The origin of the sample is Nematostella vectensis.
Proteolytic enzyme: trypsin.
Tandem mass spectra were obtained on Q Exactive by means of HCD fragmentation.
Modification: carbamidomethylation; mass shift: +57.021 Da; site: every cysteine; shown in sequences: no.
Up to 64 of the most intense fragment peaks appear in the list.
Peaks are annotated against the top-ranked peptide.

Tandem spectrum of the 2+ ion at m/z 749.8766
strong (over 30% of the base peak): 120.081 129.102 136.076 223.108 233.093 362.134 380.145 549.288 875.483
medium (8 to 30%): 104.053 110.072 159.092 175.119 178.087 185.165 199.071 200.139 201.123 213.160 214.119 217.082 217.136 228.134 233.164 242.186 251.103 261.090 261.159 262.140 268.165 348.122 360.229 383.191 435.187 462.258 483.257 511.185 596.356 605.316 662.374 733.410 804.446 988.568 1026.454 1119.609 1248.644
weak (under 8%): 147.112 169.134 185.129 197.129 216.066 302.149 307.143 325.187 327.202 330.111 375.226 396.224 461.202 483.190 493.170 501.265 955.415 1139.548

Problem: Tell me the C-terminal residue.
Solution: Aspartate (D).

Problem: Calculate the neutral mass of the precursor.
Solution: Subtract 1.00728 from the m/z and multiply the result by 2: 1497.739 Da.

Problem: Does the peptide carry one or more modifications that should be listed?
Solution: The answer is no.

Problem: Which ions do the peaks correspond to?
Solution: 262.140 [y2 +KD], 375.226 [y3 +L], 462.258 [y4 +S], 549.288 [y5 +S], 662.374 [y6 +I], 733.410 [y7 +A], 804.446 [y8 +A], 875.483 [y9 +A], 988.568 [y10 +I], 1119.609 [y11 +M], 1248.644 [y12 +E], 251.103 [b2 +YS], 380.145 [b3 +E], 511.185 [b4 +M], 233.093 [b2-H2O], 362.134 [b3-H2O], 493.170 [b4-H2O], 223.108 [a2], 483.190 [a4], 185.129 [int. IA], 199.071 [int. SE-H2O], 201.123 [int. IS], 214.119 [int. AAA], 217.082 [int. SE], 242.186 [int. LK], 261.090 [int. EM], 327.202 [int. IAAA], 330.111 [int. SEM-H2O], 348.122 [int. SEM], 104.053 [imm. M], 136.076 [imm. Y]

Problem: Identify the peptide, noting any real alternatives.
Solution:
#1 YSEMIAAAISSLKD	secure